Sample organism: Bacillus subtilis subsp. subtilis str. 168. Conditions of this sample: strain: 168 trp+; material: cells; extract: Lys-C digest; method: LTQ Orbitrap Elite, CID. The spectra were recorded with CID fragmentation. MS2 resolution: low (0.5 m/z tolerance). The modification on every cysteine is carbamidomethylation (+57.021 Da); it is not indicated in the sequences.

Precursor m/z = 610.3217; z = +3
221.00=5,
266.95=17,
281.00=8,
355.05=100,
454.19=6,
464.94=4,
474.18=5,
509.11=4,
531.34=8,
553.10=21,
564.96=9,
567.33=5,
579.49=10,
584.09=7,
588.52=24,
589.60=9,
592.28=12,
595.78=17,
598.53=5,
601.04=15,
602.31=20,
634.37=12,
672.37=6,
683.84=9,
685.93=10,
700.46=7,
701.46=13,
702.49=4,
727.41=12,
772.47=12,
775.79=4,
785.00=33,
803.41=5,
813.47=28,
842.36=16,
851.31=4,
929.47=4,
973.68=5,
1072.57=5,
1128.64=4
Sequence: [Carbamyl]-ELRDDLGSQAVALRDK, leaning
Observed mass: 1827.943 Da
Matched peaks: 531.34: y4; 553.10: y15^3+; 564.96: b10^2+; 579.49: y11^2+; 602.31: y5; 672.37: b5; 701.46: y6; 702.49: y6 13C; 772.47: y7; 842.36: b7; 929.47: b8; 1128.64: b10